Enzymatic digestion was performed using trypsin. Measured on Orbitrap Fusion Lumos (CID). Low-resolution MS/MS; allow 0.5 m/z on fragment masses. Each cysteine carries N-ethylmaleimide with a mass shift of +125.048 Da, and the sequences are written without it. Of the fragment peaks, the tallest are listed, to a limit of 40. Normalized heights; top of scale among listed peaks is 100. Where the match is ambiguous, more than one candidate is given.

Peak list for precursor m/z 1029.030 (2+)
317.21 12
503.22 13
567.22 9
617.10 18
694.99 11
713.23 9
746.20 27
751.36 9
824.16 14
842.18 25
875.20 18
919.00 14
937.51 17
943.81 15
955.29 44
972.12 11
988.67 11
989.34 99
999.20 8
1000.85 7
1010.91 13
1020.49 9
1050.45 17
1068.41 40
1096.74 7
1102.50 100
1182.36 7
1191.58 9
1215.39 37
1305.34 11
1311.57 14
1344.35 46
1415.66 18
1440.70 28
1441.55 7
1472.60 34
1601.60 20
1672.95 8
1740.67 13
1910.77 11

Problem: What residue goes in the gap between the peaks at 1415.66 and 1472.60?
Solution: Subtraction gives 56.94, which matches the residue mass of glycine (G) (57.02).

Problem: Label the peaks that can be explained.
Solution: 317.21 y3 +GLK, 503.22 y4 +W, 617.10 y5 +N, 746.20 y6 +E, 875.20 y7 +E, 989.34 y8 +N, 1102.50 y9 +I, 1215.39 y10 +I, 1344.35 y11 +E, 1415.66 y12 +A, 1472.60 y13 +G, 1601.60 y14 +E, 1672.95 y15 +A, 943.81 y17(2+) +LT, 1000.85 y18(2+) +I, 713.23 b8, 842.18 b9 +E, 955.29 b10 +I, 1068.41 b11 +I, 1182.36 b12 +N, 1311.57 b13 +E, 1440.70 b14 +E, 1740.67 b16 +NW, 1910.77 b18 +GL, 567.22 b6-H2O, 824.16 b9-H2O, 937.51 b10-H2O, 1050.45 b11-H2O, 1441.55 b14 isotope

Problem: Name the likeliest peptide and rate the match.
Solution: GILTAEGAEIINEENWGLK, probability 0.99

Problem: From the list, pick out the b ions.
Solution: b8, b9, b10, b11, b12, b13, b14, b16 and b18.